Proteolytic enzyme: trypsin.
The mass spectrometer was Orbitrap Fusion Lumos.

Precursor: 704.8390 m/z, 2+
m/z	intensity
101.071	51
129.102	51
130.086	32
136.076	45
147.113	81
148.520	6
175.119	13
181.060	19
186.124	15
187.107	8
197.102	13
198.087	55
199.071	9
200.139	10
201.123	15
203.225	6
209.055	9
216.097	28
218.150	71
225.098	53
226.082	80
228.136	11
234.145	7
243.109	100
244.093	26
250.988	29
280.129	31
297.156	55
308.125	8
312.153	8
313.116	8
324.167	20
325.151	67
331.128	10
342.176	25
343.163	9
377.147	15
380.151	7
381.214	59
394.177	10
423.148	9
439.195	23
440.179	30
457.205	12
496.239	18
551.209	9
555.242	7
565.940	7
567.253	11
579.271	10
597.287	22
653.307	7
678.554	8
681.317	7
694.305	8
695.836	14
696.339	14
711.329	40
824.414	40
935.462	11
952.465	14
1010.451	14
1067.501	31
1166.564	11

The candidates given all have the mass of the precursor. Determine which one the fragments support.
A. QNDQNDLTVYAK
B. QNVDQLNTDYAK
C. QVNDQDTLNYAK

B - QNVDQLNTDYAK.

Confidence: 0.99
Matched peaks: {"147.11": "y1", "218.15": "y2", "381.21": "y3", "496.24": "y4", "597.29": "y5", "711.33": "y6", "824.41": "y7", "952.47": "y8", "1067.50": "y9", "1166.56": "y10", "243.11": "b2", "342.18": "b3", "457.21": "b4", "129.10": "y1-H2O", "130.09": "y1-NH3", "200.14": "y2-H2O", "201.12": "y2-NH3", "579.27": "y5-H2O", "694.31": "y6-NH3", "225.10": "b2-H2O", "226.08": "b2-NH3", "324.17": "b3-H2O", "325.15": "b3-NH3", "439.20": "b4-H2O", "440.18": "b4-NH3", "567.25": "b5-H2O", "681.32": "b6-NH3", "1010.45": "b9-H2O", "101.07": "a1", "695.84": "p-H2O++", "198.09": "int NT-H2O", "216.10": "int NT", "228.14": "int LN", "244.09": "int DQ", "343.16": "int VDQ", "136.08": "imm(Y)", "696.34": "p-H2O++ 13C"}